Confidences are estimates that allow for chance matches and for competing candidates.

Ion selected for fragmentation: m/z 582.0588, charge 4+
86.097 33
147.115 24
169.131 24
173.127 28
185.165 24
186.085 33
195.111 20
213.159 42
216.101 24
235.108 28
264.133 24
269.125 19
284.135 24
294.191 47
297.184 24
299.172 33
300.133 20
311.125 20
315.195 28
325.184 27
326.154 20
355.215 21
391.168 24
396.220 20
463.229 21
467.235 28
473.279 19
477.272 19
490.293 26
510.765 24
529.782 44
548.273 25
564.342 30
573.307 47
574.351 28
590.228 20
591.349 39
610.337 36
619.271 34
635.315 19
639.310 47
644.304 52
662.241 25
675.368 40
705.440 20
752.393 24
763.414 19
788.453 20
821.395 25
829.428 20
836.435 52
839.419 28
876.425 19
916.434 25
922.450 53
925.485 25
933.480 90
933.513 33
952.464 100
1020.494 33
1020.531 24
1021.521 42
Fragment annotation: 933.480 -> y9+, 836.435 -> y8+, 610.337 -> y6+, 86.097 -> immonium L/I, 186.085 -> b2+, 299.172 -> b3+, 1020.494 -> y10+, 467.235 -> y9++, 916.434 -> y9-NH3+, 147.115 -> y1+, 510.765 -> y10++, 705.440 -> b7+, 300.133 -> internal NGQ, 396.220 -> b4+, 788.453 -> b8-H2O+, 473.279 -> y5+
Best hit: NALPPVLTTVNGQSPPEHSAPAK
Confidence: 90%
Lower-ranked matches: none
Chemical formula: C102H165N29O33
Intensity explained: 27%
Bonds covered: 10 of 22
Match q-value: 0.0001
Species: Homo sapiens
Residues the ladder does not order: N1-A2, P5-L7, T8-Q13, P16-E17, S19-A22

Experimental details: The sample comes from Homo sapiens. Conditions of this sample: material: induced pluripotent stem cells; strain: 32R1-P32. Protease used: trypsin. The measurements were made on TripleTOF 5600.